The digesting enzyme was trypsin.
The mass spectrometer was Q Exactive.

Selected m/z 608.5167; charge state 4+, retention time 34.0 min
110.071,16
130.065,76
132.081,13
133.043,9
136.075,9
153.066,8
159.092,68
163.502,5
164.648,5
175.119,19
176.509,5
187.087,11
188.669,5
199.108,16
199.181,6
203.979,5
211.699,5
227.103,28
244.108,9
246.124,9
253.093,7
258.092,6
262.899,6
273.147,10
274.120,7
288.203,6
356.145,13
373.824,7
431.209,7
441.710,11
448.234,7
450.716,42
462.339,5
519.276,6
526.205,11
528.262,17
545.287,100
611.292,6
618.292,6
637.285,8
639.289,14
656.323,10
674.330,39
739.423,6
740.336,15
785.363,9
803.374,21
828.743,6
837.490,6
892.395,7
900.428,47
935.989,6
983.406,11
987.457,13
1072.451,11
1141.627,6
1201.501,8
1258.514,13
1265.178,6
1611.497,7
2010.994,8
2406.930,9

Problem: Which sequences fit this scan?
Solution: SWDHLTC[Carbamidomethyl]TAEGWSPEEPC[Carbamidomethyl]LR
Probability correct: 0.99

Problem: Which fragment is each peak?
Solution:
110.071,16 immonium H
130.065,76 ?
132.081,13 ?
133.043,9 immonium C(cam)
136.075,9 ?
153.066,8 ?
159.092,68 immonium W
163.502,5 ?
164.648,5 ?
175.119,19 y1
176.509,5 ?
187.087,11 ?
188.669,5 ?
199.108,16 internal PE-CO
199.181,6 ?
203.979,5 ?
211.699,5 ?
227.103,28 internal PE
244.108,9 internal GW
246.124,9 a2
253.093,7 internal DH
258.092,6 internal PC[Carbamidomethyl]
262.899,6 ?
273.147,10 y4^2
274.120,7 b2
288.203,6 y2
356.145,13 internal PEE
373.824,7 ?
431.209,7 y3-NH3
441.710,11 y7-H2O^2
448.234,7 y3
450.716,42 y7^2
462.339,5 ?
519.276,6 ?
526.205,11 b4
528.262,17 y4-NH3
545.287,100 y4
611.292,6 a5
618.292,6 ?
637.285,8 ?
639.289,14 b5
656.323,10 y5-H2O
674.330,39 y5
739.423,6 ?
740.336,15 b6
785.363,9 y6-H2O
803.374,21 y6
828.743,6 ?
837.490,6 ?
892.395,7 ?
900.428,47 y7
935.989,6 ?
983.406,11 b8-H2O
987.457,13 y8
1072.451,11 b9
1141.627,6 ?
1201.501,8 b10
1258.514,13 b11
1265.178,6 ?
1611.497,7 ?
2010.994,8 ?
2406.930,9 ?

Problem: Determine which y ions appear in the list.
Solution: y1, y2, y3, y4, y5, y6, y7 and y8.